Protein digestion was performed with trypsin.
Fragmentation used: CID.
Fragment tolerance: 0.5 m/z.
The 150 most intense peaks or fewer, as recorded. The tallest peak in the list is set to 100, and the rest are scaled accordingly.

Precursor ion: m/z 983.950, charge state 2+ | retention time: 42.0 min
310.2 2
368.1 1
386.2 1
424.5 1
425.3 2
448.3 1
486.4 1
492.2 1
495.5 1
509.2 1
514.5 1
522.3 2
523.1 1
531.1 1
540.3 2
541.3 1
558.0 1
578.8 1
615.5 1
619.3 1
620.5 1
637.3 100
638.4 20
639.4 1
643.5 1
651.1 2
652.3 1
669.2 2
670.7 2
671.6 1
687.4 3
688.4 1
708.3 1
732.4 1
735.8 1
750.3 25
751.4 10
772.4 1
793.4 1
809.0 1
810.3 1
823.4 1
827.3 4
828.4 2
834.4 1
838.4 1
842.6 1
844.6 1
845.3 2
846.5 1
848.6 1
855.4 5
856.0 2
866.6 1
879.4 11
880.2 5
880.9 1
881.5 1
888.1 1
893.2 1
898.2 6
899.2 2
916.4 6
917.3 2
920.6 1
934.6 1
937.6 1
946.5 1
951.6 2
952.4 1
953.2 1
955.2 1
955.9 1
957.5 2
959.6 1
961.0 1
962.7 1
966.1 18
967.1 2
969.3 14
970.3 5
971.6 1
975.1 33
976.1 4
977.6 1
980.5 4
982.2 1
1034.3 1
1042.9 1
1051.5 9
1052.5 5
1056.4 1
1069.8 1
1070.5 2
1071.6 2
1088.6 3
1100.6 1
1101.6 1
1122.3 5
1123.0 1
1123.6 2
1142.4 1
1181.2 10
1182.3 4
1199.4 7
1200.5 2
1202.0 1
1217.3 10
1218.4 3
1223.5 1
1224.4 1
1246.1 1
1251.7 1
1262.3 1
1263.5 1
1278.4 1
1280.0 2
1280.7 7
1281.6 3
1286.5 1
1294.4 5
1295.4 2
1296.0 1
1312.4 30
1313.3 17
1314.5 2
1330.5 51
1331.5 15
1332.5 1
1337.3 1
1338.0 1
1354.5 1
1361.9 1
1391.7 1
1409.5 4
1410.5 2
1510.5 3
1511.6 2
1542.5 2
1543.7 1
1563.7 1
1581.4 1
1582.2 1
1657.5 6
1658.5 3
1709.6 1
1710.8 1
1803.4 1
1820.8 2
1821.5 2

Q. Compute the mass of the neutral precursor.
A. Evaluating 2 × (m/z − 1.00728) gives 1965.885 Da.

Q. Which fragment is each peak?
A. y(4)-H2O (522.3); y(4)-H2O iso1 (523.1); y(5) (637.3); y(5) iso1 (638.4); b(6)-H2O (669.2); b(6) (687.4); b(6) iso1 (688.4); y(6) (750.3); y(6) iso1 (751.4); b(8)-H2O (827.3); b(8) (845.3); b(8) iso1 (846.5); y(16)++ (855.4); y(7) (879.4); b(9) (916.4); b(9) iso1 (917.3); b(10)-H2O (969.3); precursor-H2O++ (975.1); y(8) (980.5); y(9) (1051.5); y(9) iso1 (1052.5); b(11)-H2O (1070.5); b(11)-H2O iso1 (1071.6); b(11) (1088.6); b(12)-H2O (1199.4); b(12) (1217.3); b(12) iso1 (1218.4); y(12) (1280.7); y(12) iso1 (1281.6); b(13) (1330.5); b(13) iso1 (1331.5)

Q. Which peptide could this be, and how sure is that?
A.
- EQQATEGTAATEIPDDYK	secure

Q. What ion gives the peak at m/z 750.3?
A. The identity of the m/z 750.3 peak is y(6): the last 6 residues (IPDDYK), charge 1+.